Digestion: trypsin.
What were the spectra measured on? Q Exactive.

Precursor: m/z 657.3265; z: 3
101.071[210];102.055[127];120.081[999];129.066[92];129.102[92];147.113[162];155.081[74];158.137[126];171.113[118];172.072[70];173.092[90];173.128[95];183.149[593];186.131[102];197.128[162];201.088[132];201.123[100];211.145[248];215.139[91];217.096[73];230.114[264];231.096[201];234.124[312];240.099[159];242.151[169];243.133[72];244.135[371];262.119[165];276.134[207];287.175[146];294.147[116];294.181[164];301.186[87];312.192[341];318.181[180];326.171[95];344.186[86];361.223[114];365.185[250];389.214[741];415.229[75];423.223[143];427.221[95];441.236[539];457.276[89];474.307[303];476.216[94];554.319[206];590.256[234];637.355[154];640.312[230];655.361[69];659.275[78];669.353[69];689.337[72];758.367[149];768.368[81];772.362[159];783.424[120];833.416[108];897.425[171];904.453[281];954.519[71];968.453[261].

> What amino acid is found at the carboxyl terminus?
It is lysine (K).

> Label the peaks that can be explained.
imm. Q 101.07; imm. E 102.06; imm. F 120.08; y1-H2O 129.10; y1 147.11; a2 234.12; b2 262.12; y2 294.15; y3-CH4SO 301.19; y3 365.19; y4-NH3 476.22; b5 590.26; y5 640.31; y6 768.37; y7-CH4SO 833.42; y7 897.43; y8-CH4SO 904.45; y8 968.45

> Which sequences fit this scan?
NFEQAVSIIAEQFQAM[+15.9949]K (0.99)

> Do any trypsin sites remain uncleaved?
The peptide contains none.

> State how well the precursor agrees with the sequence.
Using the theoretical m/z of 657.3278, one obtains an error of -1.9 ppm.

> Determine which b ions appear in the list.
b2 and b5.

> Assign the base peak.
mz=120.081; ion=imm. F; description=the immonium ion of phenylalanine